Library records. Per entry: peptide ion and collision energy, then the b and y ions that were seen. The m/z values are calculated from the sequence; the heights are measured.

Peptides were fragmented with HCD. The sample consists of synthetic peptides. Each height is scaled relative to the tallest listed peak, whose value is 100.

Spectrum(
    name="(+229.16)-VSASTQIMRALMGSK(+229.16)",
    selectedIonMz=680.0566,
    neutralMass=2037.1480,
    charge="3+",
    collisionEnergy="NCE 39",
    peaks=[(329.239,75,"b1"),(376.276,100,"y1"),(416.271,38,"b2"),(463.308,25,"y2"),(487.308,25,"b3"),(520.329,88,"y3"),(574.340,25,"b4"),(602.339,25,"b9++"),(651.370,75,"y4"),(764.454,38,"y5"),(776.431,12,"y12++"),(803.446,50,"b6"),(811.950,12,"y13++"),(835.491,38,"y6"),(855.466,75,"y14++"),(916.530,25,"b7")]
)

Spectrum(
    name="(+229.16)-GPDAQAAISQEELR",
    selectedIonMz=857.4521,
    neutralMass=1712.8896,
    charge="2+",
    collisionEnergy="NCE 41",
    peaks=[(175.119,82,"y1"),(287.192,47,"b1"),(288.203,72,"y2"),(384.244,4,"b2"),(417.246,19,"y3"),(499.271,100,"b3"),(546.288,6,"y4"),(570.308,21,"b4"),(674.347,4,"y5"),(698.367,33,"b5"),(761.379,9,"y6"),(769.404,28,"b6"),(840.441,33,"b7"),(874.463,4,"y7"),(945.500,6,"y8"),(953.525,7,"b8"),(1016.537,7,"y9"),(1040.557,3,"b9"),(1144.596,3,"y10"),(1168.616,1,"b10"),(1215.633,24,"y11"),(1297.659,1,"b11"),(1330.660,2,"y12"),(1427.713,3,"y13"),(1539.785,4,"b13")]
)

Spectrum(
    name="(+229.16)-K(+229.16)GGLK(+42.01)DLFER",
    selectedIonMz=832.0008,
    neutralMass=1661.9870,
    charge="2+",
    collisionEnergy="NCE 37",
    peaks=[(175.119,51,"y1"),(304.162,5,"y2"),(451.230,7,"y3"),(492.834,9,"b5++"),(550.347,100,"b6++"),(564.314,93,"y4"),(587.428,16,"b1"),(606.889,22,"b7++"),(644.450,3,"b2"),(679.341,6,"y5"),(680.424,7,"b8++"),(701.471,5,"b3"),(744.945,11,"b9++"),(814.555,5,"b4"),(849.446,3,"y6"),(962.531,2,"y7"),(984.661,6,"b5"),(1019.552,3,"y8"),(1076.573,15,"y9"),(1099.688,34,"b6"),(1212.772,3,"b7"),(1359.840,2,"b8"),(1488.883,8,"b9")]
)